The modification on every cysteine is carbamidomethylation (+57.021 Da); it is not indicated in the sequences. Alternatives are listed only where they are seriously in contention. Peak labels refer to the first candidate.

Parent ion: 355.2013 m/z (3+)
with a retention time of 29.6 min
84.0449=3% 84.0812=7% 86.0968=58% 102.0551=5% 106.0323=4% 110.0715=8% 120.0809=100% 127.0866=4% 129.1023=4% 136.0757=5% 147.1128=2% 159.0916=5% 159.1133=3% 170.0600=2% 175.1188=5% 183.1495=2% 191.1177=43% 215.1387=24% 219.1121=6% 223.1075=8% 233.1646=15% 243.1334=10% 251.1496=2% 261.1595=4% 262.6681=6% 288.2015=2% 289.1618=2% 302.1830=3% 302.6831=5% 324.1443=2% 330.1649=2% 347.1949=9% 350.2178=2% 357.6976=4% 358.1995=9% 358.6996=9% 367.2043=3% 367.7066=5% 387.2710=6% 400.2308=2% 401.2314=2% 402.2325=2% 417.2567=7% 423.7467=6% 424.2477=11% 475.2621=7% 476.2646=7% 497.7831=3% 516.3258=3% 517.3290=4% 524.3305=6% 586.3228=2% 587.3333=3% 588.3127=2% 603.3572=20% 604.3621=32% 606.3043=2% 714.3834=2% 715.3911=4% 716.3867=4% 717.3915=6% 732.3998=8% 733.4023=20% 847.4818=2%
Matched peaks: 84.04 imm(E-H2O) | 84.08 imm(K-NH3) | 86.10 imm(L/I) | 102.06 imm(E) | 120.08 imm(F) | 129.10 y1-H2O | 147.11 y1 | 191.12 a2 | 215.14 int LE-CO | 219.11 b2 | 233.16 int FL-CO | 243.13 int LE | 261.16 int FL | 302.18 y5++ | 330.16 int LES | 357.70 y6-H2O++ | 400.23 y3-NH3 | 417.26 y3 | 516.33 y4 | 603.36 y5 | 714.38 y6-H2O | 732.40 y6
Top hit: AFLESVNRK [99%]
PTMs: none; Chemical formula: C47H78N14O14; Explained intensity: 58%; Bonds covered: 6 of 8; Protein match: Dipeptide/oligopeptide ABC transporter periplasmic protein (RAM_41245, A0A9R0P5V1); Observed mass: 1062.582 Da; Order not fixed by the main ion series: A1-F2, N7-R8

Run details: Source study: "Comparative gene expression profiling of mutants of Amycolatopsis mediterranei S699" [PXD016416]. This one is from Amycolatopsis mediterranei S699. Protease for the digest: trypsin. Acquisition instrument: Q Exactive.